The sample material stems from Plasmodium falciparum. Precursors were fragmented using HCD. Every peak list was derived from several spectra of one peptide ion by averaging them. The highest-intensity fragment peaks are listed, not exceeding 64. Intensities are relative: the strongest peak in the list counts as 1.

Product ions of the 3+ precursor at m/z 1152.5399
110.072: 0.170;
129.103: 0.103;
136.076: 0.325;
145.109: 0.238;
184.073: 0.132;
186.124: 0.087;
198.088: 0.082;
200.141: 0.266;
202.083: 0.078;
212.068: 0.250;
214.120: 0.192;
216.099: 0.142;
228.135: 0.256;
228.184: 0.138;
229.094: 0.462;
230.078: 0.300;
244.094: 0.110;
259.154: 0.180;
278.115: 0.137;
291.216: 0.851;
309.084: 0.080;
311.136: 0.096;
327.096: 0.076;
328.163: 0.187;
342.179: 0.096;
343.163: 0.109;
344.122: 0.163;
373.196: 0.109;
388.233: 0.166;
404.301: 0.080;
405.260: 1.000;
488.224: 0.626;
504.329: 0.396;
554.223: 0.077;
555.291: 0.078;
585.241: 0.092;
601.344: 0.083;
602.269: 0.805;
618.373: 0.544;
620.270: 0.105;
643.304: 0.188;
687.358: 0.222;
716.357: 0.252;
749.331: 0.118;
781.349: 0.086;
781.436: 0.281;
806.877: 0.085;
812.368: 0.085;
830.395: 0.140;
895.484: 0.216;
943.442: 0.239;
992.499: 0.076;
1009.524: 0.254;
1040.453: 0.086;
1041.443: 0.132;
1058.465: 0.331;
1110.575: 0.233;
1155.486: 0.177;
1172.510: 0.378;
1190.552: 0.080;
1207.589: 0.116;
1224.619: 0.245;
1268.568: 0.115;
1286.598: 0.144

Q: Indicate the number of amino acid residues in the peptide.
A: 27 residues long.

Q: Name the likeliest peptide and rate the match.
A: [iTRAQ4plex]-NNDNINNDNINNVNIDNYNTNNYNVNK[iTRAQ4plex], 0.99

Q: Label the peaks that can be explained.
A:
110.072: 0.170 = unknown;
129.103: 0.103 = unknown;
136.076: 0.325 = imm. Y;
145.109: 0.238 = whole tag;
184.073: 0.132 = unknown;
186.124: 0.087 = int NV-CO;
198.088: 0.082 = int NT-H2O;
200.141: 0.266 = int NI-CO;
202.083: 0.078 = int ND-CO;
212.068: 0.250 = unknown;
214.120: 0.192 = int NV;
216.099: 0.142 = int NT;
228.135: 0.256 = int NI;
228.184: 0.138 = unknown;
229.094: 0.462 = int NN;
230.078: 0.300 = int ND;
244.094: 0.110 = unknown;
259.154: 0.180 = b1;
278.115: 0.137 = int NY;
291.216: 0.851 = y1;
309.084: 0.080 = unknown;
311.136: 0.096 = unknown;
327.096: 0.076 = unknown;
328.163: 0.187 = int NNV;
342.179: 0.096 = int NIN;
343.163: 0.109 = int DNI;
344.122: 0.163 = int NDN;
373.196: 0.109 = b2;
388.233: 0.166 = y2-NH3;
404.301: 0.080 = unknown;
405.260: 1.000 = y2;
488.224: 0.626 = b3;
504.329: 0.396 = y3;
554.223: 0.077 = unknown;
555.291: 0.078 = unknown;
585.241: 0.092 = b4-NH3;
601.344: 0.083 = y4-NH3;
602.269: 0.805 = b4;
618.373: 0.544 = y4;
620.270: 0.105 = unknown;
643.304: 0.188 = unknown;
687.358: 0.222 = unknown;
716.357: 0.252 = unknown;
749.331: 0.118 = unknown;
781.349: 0.086 = unknown;
781.436: 0.281 = y5;
806.877: 0.085 = unknown;
812.368: 0.085 = b6-NH3;
830.395: 0.140 = unknown;
895.484: 0.216 = y6;
943.442: 0.239 = b7;
992.499: 0.076 = y7-NH3;
1009.524: 0.254 = y7;
1040.453: 0.086 = b8-H2O;
1041.443: 0.132 = b8-NH3;
1058.465: 0.331 = b8;
1110.575: 0.233 = y8;
1155.486: 0.177 = b9-NH3;
1172.510: 0.378 = b9;
1190.552: 0.080 = unknown;
1207.589: 0.116 = y9-NH3;
1224.619: 0.245 = y9;
1268.568: 0.115 = b10-NH3;
1286.598: 0.144 = unknown

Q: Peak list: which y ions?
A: y1, y2, y3, y4, y5, y6, y7, y8 and y9.